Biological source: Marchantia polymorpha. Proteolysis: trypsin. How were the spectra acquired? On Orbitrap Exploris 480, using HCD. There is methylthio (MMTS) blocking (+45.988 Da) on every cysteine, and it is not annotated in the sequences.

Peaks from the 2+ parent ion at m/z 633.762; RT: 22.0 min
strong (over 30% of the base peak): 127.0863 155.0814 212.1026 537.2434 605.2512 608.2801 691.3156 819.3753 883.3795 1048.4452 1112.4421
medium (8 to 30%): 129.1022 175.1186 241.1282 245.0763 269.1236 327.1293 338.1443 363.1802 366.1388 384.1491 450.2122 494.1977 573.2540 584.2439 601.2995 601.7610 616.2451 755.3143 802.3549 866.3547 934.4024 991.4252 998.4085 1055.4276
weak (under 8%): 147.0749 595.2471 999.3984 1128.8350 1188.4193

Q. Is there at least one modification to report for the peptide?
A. Yes: oxidation on M7.

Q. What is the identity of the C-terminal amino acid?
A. Arginine, written R.

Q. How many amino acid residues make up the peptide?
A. It has 13 residues.

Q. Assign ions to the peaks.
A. 175.1186 = y1, 363.1802 = y3, 450.2122 = y4, 537.2434 = y5, 608.2801 = y6, 755.3143 = y7, 883.3795 = y8, 998.4085 = y9, 1055.4276 = y10, 1112.4421 = y11, 605.2512 = y12++, 155.0814 = b2, 212.1026 = b3, 269.1236 = b4, 384.1491 = b5, 691.3156 = y7-CH4SO, 819.3753 = y8-CH4SO, 866.3547 = y8-NH3, 934.4024 = y9-CH4SO, 991.4252 = y10-CH4SO, 1048.4452 = y11-CH4SO, 573.2540 = y12-CH4SO++, 366.1388 = b5-H2O, 494.1977 = b6-H2O, 595.2471 = b7-CH4SO, 127.0863 = a2, 241.1282 = a4, 601.7610 = prec-CH4SO++, 327.1293 = int(PGGD)

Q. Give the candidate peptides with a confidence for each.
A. {"GPGGDQM[Oxidation]ASSGMR": 0.99}

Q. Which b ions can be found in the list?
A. b2, b3, b4 and b5.

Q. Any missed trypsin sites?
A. No, none.

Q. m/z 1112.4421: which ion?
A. The ion observed at m/z 1112.4421 is y11. It represents the last 11 residues (GGDQMASSGMR), charge 1+.

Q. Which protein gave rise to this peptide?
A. TOG domain-containing protein (Mp_3g24000, A0AAF6B465), residues 655 to 667; number of other genes with the same peptide: 1.